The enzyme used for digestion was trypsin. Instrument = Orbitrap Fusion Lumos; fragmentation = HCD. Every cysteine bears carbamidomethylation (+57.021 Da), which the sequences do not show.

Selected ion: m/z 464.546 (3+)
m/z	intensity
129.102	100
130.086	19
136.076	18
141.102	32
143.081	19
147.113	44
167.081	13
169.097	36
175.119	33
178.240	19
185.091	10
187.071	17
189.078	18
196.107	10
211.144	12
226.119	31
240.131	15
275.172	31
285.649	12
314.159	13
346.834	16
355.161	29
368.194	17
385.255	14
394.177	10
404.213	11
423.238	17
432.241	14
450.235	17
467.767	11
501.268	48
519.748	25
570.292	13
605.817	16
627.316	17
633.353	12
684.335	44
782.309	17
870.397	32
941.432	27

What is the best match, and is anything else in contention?
AALPAGEGGS(+79.97)PEGAK
Reliability: very high
Close rivals: none

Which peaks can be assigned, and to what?
| m/z | ion |
|---|---|
| 129.102 | y1-18 |
| 130.086 | y1-17 |
| 141.102 | internal PA-28 |
| 143.081 | b2 |
| 147.113 | y1 |
| 169.097 | internal PA |
| 187.071 | internal GE |
| 211.144 | internal LP |
| 226.119 | internal PAG |
| 275.172 | y3 |
| 285.649 | y6-98^2+ |
| 314.159 | y7-98^2+ |
| 355.161 | internal PAGE |
| 404.213 | y4 |
| 501.268 | y5 |
| 519.748 | y12-98^2+ |
| 570.292 | y6-98 |
| 684.335 | y8-98 |
| 782.309 | y8 |
| 870.397 | y10-98 |
| 941.432 | y11-98 |

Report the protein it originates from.
Amphiphysin (Amph, Q7TQF7), residues 491 to 505; the same sequence is also encoded elsewhere (other genes: 1).

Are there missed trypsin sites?
None present.

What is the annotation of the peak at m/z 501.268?
m/z 501.268 corresponds to y5, i.e. the last 5 residues (PEGAK), charge 1+.